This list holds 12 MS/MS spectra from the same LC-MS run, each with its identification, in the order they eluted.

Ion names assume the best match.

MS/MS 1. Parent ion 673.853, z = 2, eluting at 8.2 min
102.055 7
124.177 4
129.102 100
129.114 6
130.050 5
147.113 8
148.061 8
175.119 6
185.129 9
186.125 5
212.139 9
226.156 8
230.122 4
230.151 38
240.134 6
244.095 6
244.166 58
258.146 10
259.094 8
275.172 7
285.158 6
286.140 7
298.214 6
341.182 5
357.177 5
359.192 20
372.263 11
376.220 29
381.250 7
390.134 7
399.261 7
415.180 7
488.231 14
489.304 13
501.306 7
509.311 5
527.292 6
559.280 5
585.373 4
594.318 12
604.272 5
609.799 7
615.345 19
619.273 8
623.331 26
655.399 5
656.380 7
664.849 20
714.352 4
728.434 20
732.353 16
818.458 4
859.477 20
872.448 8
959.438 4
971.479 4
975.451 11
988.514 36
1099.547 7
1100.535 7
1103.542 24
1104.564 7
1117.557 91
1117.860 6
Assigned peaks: 102.055 = E immonium; 129.102 = y1-H2O; 147.113 = y1; 212.139 = b2-H2O; 226.156 = y2-H2O; 230.151 = b2; 240.134 = internal KE-H2O; 244.095 = internal NE; 244.166 = y2; 258.146 = internal KE; 259.094 = internal EE; 341.182 = b3-H2O; 357.177 = internal INE; 359.192 = b3; 372.263 = y3; 390.134 = internal EEM; 488.231 = b4; 501.306 = y4; 559.280 = y9 2+; 615.345 = y5; 619.273 = b5; 623.331 = y10 2+; 664.849 = parent-H2O 2+; 714.352 = b6-H2O; 728.434 = y6; 732.353 = b6; 859.477 = y7; 971.479 = y8-NH3; 975.451 = b8; 988.514 = y8; 1099.547 = y9-H2O; 1100.535 = y9-NH3; 1103.542 = b9; 1117.557 = y9
Proposed peptide: TKEEMINEKPK, probability 99%
Calculated mass: 1345.6912 Da | Explained intensity: 75% | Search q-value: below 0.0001 | Order taken from the database: none

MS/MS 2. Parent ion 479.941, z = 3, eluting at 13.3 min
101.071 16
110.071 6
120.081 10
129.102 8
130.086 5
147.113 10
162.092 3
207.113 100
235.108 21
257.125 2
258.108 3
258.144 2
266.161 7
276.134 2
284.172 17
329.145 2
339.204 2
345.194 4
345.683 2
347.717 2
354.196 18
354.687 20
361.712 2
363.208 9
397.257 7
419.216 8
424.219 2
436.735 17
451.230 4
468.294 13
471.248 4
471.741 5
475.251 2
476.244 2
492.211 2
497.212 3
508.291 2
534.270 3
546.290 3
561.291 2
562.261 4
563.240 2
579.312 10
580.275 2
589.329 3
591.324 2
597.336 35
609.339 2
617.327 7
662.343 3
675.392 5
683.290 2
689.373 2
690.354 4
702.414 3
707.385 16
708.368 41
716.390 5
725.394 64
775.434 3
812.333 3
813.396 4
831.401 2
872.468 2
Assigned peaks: 101.071 = Q immonium; 110.071 = H immonium; 129.102 = y1-H2O; 130.086 = y1-NH3; 147.113 = y1; 258.144 = y2-NH3; 361.712 = b6 2+; 475.251 = y4; 508.291 = b4; 546.290 = y5; 591.324 = b5-H2O; 609.339 = b5; 617.327 = y6; 716.390 = y7
Proposed peptide: KIEHTIVAAAEQK, probability 90%
Calculated mass: 1436.7987 Da | Explained intensity: 12% | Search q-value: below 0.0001 | Order taken from the database: K1-H4, A10-Q12
Likely co-fragmented peptide: SFQEALHK/2 at m/z 480.25, with 235.108 = b2; 284.172 = y2; 397.257 = y3; 468.294 = y4; 492.211 = b4; 597.336 = y5; 725.394 = y6; 813.396 = b7; 872.468 = y7

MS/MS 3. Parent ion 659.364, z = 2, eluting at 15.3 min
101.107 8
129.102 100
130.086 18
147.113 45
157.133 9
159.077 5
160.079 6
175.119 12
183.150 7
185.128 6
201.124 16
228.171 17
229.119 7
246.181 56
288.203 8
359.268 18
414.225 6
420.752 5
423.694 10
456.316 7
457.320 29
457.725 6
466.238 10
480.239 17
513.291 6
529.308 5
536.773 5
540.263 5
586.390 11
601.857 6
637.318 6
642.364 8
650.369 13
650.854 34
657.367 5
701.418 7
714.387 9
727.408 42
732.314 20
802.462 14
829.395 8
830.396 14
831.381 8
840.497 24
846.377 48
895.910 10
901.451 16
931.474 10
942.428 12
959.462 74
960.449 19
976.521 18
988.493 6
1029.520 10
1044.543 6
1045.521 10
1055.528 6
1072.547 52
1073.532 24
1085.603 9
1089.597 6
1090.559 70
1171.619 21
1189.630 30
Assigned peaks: 101.107 = a1; 129.102 = y1-H2O; 130.086 = y1-NH3; 147.113 = y1; 228.171 = b2; 246.181 = y2; 359.268 = y3; 423.694 = b7 2+; 480.239 = b8 2+; 536.773 = b9 2+; 586.390 = y5; 650.369 = parent-H2O 2+; 650.854 = parent-NH3 2+; 701.418 = y6; 802.462 = y7; 846.377 = b7; 942.428 = b8-NH3; 959.462 = b8; 976.521 = y8; 1055.528 = b9-NH3; 1072.547 = b9; 1073.532 = y9-NH3; 1090.559 = y9; 1171.619 = b10; 1189.630 = y10
Proposed peptide: KVNC[+71.0371]TDNIIVK, probability 90%

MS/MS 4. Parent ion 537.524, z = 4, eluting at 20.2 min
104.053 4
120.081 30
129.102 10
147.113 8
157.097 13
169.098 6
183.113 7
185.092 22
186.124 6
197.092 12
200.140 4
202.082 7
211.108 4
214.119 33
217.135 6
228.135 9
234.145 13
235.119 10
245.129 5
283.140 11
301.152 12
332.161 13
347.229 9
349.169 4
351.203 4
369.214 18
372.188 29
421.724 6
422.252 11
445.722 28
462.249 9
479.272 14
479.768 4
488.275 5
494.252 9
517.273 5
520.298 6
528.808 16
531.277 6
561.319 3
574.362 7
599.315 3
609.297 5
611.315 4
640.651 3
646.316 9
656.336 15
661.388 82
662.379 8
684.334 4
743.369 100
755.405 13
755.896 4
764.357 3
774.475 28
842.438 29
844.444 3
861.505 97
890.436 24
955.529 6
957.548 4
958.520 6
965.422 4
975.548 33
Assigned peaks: 104.053 = M immonium; 129.102 = y1-H2O; 147.113 = y1; 200.140 = a2; 211.108 = b2-NH3; 228.135 = b2; 234.145 = y2; 349.169 = y3; 421.724 = y8 2+; 462.249 = b4; 561.319 = b5; 599.315 = y5; 640.651 = y19 3+; 656.336 = y6; 684.334 = y14-NH3 2+; 755.405 = y7; 842.438 = y8; 955.529 = y9
Proposed peptide: INPHVMAGGNSNISVGHIDSK, probability 90%
Calculated mass: 2146.0589 Da | Explained intensity: 16% | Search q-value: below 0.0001 | Order taken from the database: I1-N2, P3-H4, M6-N12, H17-I18
Likely co-fragmented peptide: VNSISNITVK/2 at m/z 537.81, with 214.119 = b2; 301.152 = b3; 347.229 = y3; 661.388 = y6; 774.475 = y7; 861.505 = y8; 975.548 = y9

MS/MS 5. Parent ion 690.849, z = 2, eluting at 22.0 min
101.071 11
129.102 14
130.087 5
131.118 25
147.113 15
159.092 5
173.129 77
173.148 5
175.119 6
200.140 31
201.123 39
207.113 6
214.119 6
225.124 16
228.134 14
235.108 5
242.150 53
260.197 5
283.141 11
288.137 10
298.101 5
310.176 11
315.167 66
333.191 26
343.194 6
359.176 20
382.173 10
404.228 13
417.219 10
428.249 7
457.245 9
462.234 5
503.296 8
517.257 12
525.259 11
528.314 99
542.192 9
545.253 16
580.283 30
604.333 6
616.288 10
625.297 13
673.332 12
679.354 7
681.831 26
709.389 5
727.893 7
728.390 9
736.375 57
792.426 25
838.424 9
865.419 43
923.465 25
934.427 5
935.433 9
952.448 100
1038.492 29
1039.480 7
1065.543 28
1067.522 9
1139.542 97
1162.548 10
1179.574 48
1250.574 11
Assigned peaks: 101.071 = Q immonium; 129.102 = y1-H2O; 130.087 = y1-NH3; 147.113 = y1; 225.124 = b2-NH3; 242.150 = b2; 283.141 = internal PGQ; 343.194 = b3; 462.234 = y8 2+; 528.314 = y5; 625.297 = y11-H2O 2+; 681.831 = parent-H2O 2+; 792.426 = y7; 923.465 = y8; 1038.492 = y9; 1139.542 = y10; 1250.574 = y11-NH3
Proposed peptide: IQTDMTYPGQVK, probability 95%
Calculated mass: 1379.6755 Da | Explained intensity: 35% | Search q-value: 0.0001 | Order taken from the database: I1-Q2, T6-Y7, P8-V11

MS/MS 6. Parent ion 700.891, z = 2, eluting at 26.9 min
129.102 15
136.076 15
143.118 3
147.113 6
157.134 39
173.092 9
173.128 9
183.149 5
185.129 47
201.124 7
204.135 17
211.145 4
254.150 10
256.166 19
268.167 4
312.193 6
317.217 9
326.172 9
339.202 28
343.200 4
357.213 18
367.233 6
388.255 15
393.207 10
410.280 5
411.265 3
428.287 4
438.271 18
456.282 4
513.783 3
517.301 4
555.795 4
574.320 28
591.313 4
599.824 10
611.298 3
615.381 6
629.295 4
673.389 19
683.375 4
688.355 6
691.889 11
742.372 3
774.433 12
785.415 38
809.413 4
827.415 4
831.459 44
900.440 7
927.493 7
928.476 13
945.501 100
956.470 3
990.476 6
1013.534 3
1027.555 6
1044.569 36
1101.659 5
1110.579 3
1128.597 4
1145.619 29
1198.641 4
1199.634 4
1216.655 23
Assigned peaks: 129.102 = y1-H2O; 147.113 = y1; 157.134 = a2; 173.092 = internal AT; 173.128 = internal TV-CO; 185.129 = b2; 201.124 = internal TV; 204.135 = y2; 256.166 = b3; 317.217 = y3; 339.202 = b4-H2O; 357.213 = b4; 388.255 = y4; 428.287 = a5; 438.271 = b5-H2O; 456.282 = b5; 513.783 = y11-H2O 2+; 517.301 = y5; 574.320 = y6; 599.824 = y13-H2O 2+; 673.389 = y7; 691.889 = parent-H2O 2+; 774.433 = y8; 831.459 = y9; 927.493 = y10-H2O; 928.476 = y10-NH3; 945.501 = y10; 1013.534 = b11; 1044.569 = y11; 1128.597 = y12-NH3; 1145.619 = y12; 1198.641 = y13-H2O; 1199.634 = y13-NH3; 1216.655 = y13
Proposed peptide: ALATVNGTVGEALGK, probability 99%
Calculated mass: 1399.7671 Da | Explained intensity: 76% | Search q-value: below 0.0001 | Order taken from the database: A1-L2
Likely co-fragmented peptide: EVMKNPGAYPIDPPTSLDR/3 at m/z 700.69, with 591.313 = y5; 785.415 = y7; 900.440 = y8; 990.476 = b9; 1110.579 = y10

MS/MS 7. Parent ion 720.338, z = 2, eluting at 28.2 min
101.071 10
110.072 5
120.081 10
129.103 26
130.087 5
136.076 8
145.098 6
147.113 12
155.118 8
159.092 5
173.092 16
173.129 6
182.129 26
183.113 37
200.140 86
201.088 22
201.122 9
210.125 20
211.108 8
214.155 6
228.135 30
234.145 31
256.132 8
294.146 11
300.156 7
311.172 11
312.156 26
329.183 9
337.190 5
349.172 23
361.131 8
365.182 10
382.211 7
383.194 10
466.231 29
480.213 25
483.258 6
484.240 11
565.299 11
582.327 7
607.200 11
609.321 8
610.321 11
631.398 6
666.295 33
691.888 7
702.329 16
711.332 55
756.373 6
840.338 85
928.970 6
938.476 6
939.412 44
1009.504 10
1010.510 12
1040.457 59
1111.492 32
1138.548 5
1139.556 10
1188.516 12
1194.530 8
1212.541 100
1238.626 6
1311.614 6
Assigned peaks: 101.071 = a1; 129.103 = y1-H2O; 130.087 = y1-NH3; 145.098 = internal TA-CO; 147.113 = y1; 159.092 = W immonium; 173.092 = internal TA; 173.129 = internal VT-CO; 183.113 = internal VT-H2O; 200.140 = a2; 201.122 = internal VT; 210.125 = b2-H2O; 211.108 = b2-NH3; 228.135 = b2; 234.145 = y2; 311.172 = b3-H2O; 312.156 = b3-NH3; 329.183 = b3; 349.172 = y3; 361.131 = internal C[+71.0371]W; 382.211 = b4-H2O; 383.194 = b4-NH3; 480.213 = y4; 483.258 = b5-H2O; 484.240 = b5-NH3; 582.327 = b6-H2O; 607.200 = internal C[+71.0371]WMD; 666.295 = y5; 711.332 = parent-H2O 2+; 756.373 = b7-H2O; 840.338 = y6; 939.412 = y7; 1040.457 = y8; 1111.492 = y9; 1188.516 = b10-H2O; 1194.530 = y10-H2O; 1212.541 = y10; 1311.614 = y11
Proposed peptide: QVTATVC[+71.0371]WMDSK, probability 90%

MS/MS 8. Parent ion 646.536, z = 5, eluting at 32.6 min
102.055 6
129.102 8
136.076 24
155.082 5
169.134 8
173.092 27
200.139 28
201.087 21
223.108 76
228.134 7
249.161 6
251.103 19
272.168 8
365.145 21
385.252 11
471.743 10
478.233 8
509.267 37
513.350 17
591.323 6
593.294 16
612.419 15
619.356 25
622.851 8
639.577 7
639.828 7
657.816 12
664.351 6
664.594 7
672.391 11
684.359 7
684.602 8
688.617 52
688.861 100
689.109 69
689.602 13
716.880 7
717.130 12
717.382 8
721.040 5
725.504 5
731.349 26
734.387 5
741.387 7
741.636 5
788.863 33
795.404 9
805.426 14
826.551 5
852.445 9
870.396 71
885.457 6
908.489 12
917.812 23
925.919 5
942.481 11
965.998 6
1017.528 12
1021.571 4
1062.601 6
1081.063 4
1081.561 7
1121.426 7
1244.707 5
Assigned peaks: 102.055 = E immonium; 136.076 = Y immonium; 223.108 = a2; 251.103 = b2; 272.168 = y2; 365.145 = b3; 385.252 = y3; 478.233 = b4; 513.350 = y4; 591.323 = internal PVGSHI; 612.419 = y5; 622.851 = y11 2+; 672.391 = y12 2+; 721.040 = y19 3+; 725.504 = y6; 826.551 = y7; 852.445 = y23 3+; 870.396 = b16-H2O 2+; 885.457 = y24 3+; 908.489 = y16 2+; 917.812 = y25 3+; 965.998 = y17 2+; 1081.063 = y19 2+; 1081.561 = y19 2+ iso1; 1244.707 = y11
Proposed peptide: SYNLPVGSHIMVDDNDKVTEGMTLVKIPR, probability 99%
Calculated mass: 3227.6319 Da | Explained intensity: 37% | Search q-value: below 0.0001 | Order taken from the database: S1-Y2, G7-I10, M11-V12, D14-K17, T19-M22, P28-R29

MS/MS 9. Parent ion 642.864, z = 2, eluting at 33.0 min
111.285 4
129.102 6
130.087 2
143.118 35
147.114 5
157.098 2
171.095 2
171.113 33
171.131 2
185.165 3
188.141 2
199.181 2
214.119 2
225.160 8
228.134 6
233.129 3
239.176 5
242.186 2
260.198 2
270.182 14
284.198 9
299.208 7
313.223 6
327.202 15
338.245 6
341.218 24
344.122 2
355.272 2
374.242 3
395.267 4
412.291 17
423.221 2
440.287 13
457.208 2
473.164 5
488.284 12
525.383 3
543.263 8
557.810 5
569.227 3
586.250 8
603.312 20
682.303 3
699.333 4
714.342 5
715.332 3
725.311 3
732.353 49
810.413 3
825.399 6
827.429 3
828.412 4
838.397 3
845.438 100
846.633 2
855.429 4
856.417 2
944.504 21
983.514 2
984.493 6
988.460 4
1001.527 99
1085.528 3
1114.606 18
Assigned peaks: 129.102 = y1-H2O; 130.087 = y1-NH3; 143.118 = a2; 147.114 = y1; 157.098 = internal GV; 171.113 = b2; 228.134 = internal NI; 242.186 = y2-H2O; 260.198 = y2; 270.182 = internal IGV; 284.198 = b3; 313.223 = a4; 341.218 = b4; 344.122 = internal DNN; 374.242 = y3; 412.291 = a5; 423.221 = y7 2+; 440.287 = b5; 457.208 = internal DNNI; 473.164 = internal EDNN; 488.284 = y4; 557.810 = y10 2+; 603.312 = y5; 714.342 = y6-H2O; 715.332 = y6-NH3; 732.353 = y6; 827.429 = y7-H2O; 828.412 = y7-NH3; 845.438 = y7; 944.504 = y8; 983.514 = y9-H2O; 984.493 = y9-NH3; 1001.527 = y9; 1114.606 = y10
Proposed peptide: GIIGVLEDNNIK, probability 99%
Calculated mass: 1283.7085 Da | Explained intensity: 81% | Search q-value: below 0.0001 | Order taken from the database: G1-I2

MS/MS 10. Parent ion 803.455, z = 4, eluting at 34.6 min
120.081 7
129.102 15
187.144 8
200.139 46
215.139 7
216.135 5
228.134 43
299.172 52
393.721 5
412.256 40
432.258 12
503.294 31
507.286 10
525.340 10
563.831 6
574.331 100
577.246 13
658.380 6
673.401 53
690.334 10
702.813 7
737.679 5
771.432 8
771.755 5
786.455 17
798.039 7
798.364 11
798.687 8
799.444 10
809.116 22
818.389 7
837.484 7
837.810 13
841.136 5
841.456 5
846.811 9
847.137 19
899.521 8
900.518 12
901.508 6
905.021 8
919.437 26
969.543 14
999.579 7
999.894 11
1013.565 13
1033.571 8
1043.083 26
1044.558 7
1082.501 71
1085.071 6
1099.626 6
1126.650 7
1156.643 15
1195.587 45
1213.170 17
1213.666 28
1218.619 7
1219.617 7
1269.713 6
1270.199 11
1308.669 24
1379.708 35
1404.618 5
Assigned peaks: 120.081 = F immonium; 187.144 = a2; 215.139 = b2; 216.135 = internal SK; 393.721 = b7 2+; 412.256 = b4-H2O; 432.258 = y4; 503.294 = y5; 507.286 = b9 2+; 563.831 = b10 2+; 574.331 = y6; 658.380 = b6; 673.401 = y7; 771.432 = y21 3+; 809.116 = b21 3+; 846.811 = b22 3+; 899.521 = b8; 900.518 = y9; 905.021 = y17 2+; 969.543 = y18 2+; 1013.565 = b9; 1043.083 = y19 2+; 1099.626 = y20 2+; 1126.650 = b10; 1156.643 = y21 2+; 1213.170 = b21 2+; 1213.666 = b21 2+ iso1; 1269.713 = b22 2+
Proposed peptide: ITSKEVQINIFEIKRPEVDANLVAASVAR, probability 99%
Calculated mass: 3209.7772 Da | Explained intensity: 45% | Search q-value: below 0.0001 | Order taken from the database: I1-T2, S3-V6, I13-A20, S26-R29
Likely co-fragmented peptide: NIALIYTQLGEDEK/2 at m/z 803.92, with 228.134 = b2; 299.172 = b3; 525.340 = b5; 577.246 = y5; 690.334 = y6; 818.389 = y7; 919.437 = y8; 1082.501 = y9; 1195.587 = y10; 1308.669 = y11; 1379.708 = y12

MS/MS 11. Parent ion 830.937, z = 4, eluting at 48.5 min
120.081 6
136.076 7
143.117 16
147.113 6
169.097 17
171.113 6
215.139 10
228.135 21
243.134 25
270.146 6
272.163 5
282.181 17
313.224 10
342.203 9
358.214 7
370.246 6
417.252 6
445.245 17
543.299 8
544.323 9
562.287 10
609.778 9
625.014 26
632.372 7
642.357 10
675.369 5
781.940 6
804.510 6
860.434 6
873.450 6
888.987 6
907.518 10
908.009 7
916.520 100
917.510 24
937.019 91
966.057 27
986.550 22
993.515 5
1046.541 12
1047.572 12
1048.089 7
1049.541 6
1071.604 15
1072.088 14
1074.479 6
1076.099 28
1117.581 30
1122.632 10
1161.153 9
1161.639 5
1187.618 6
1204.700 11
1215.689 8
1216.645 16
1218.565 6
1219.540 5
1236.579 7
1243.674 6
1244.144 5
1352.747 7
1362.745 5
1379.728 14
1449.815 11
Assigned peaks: 120.081 = F immonium; 136.076 = Y immonium; 147.113 = y1; 215.139 = a2; 243.134 = b2; 272.163 = internal TGL; 313.224 = internal LAK; 342.203 = b3; 358.214 = internal PLF; 625.014 = y16 3+; 937.019 = y16 2+; 986.550 = y17 2+; 1071.604 = y19 2+; 1215.689 = y11; 1218.565 = b11-H2O; 1219.540 = b11-NH3; 1243.674 = y22 2+; 1352.747 = y12
Proposed peptide: IEVFNTMNETGLVPLFYHSDVDLAKNILK, probability 90%
Calculated mass: 3319.7163 Da | Explained intensity: 32% | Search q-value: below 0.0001 | Order taken from the database: I1-E2, F4-M7, N8-T10, G11-L12, P14-Y17, S19-L28
Likely co-fragmented peptide: GIGLGYVPTALSSAGTEIFIQIRK/3 at m/z 831.14, with 171.113 = b2; 228.135 = b3; 804.510 = y6; 1204.700 = y10; 1449.815 = y13

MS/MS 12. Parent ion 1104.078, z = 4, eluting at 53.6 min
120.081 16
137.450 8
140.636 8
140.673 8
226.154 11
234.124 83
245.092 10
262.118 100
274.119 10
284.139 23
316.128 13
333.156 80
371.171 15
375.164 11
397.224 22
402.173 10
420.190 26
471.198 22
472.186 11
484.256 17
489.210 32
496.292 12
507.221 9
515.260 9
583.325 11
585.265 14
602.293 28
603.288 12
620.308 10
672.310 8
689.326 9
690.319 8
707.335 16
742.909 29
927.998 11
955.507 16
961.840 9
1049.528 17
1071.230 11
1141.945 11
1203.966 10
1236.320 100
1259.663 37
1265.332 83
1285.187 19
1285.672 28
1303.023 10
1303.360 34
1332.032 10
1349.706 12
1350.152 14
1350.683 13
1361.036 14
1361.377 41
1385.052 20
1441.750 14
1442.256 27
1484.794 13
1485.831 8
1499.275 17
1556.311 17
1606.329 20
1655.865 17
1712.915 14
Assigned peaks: 120.081 = F immonium; 226.154 = internal PK; 234.124 = a2; 245.092 = b2-NH3; 262.118 = b2; 284.139 = internal PW; 316.128 = b3-NH3; 333.156 = b3; 371.171 = internal SPW; 397.224 = internal PWI; 402.173 = b4-H2O; 420.190 = b4; 484.256 = internal ISPW; 489.210 = b5-H2O; 496.292 = internal PWIV; 507.221 = b5; 602.293 = b6-H2O; 603.288 = b6-NH3; 620.308 = b6; 689.326 = b7-H2O; 690.319 = b7-NH3; 707.335 = b7; 742.909 = y13 2+; 955.507 = y17 2+; 1049.528 = y9; 1071.230 = y29 3+; 1141.945 = y31 3+; 1203.966 = y32 3+; 1236.320 = y33 3+; 1259.663 = y11; 1265.332 = y34 3+; 1285.187 = y23 2+; 1285.672 = b12-H2O; 1303.023 = y35 3+; 1303.360 = y35 3+ iso1; 1332.032 = b36 3+; 1349.706 = y24 2+; 1361.036 = y37 3+; 1361.377 = y37 3+ iso1; 1441.750 = y26 2+; 1442.256 = y26 2+ iso1; 1484.794 = y13; 1499.275 = y27 2+; 1606.329 = y29 2+; 1655.865 = y30 2+
Proposed peptide: NFASSISPWIVTLDALEPFRTASPAQEPKPLPYLQQTGDK, probability 90%
Calculated mass: 4412.2693 Da | Explained intensity: 84% | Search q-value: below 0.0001 | Order taken from the database: N1-F2, T12-L13, A15-L16, P18-S23, P24-E27, P28-K29, P30-L31, P32-Q36, T37-K40

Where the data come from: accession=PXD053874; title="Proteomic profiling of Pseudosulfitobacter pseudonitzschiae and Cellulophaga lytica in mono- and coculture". Species listed for the study: Cellulophaga lytica and Pseudosulfitobacter pseudonitzschiae. The study examines how coculture on agar affects the proteomes of the marine bacteria Pseudosulfitobacter pseudonitzschiae SW and Cellulophaga lytica PlyA2, which interact through microbial hitchhiking. Monocultures of each strain and cocultures were grown on rich marine agar, with four biological replicate plates per condition, and analysed by label-free shotgun proteomics. Experimental condition: material: cells from agar colonies; medium: RMAR agar (1.2% agar). Peptides were generated by digestion with trypsin. Mass spectrometer: Orbitrap Exploris 480. Fragmentation method: HCD.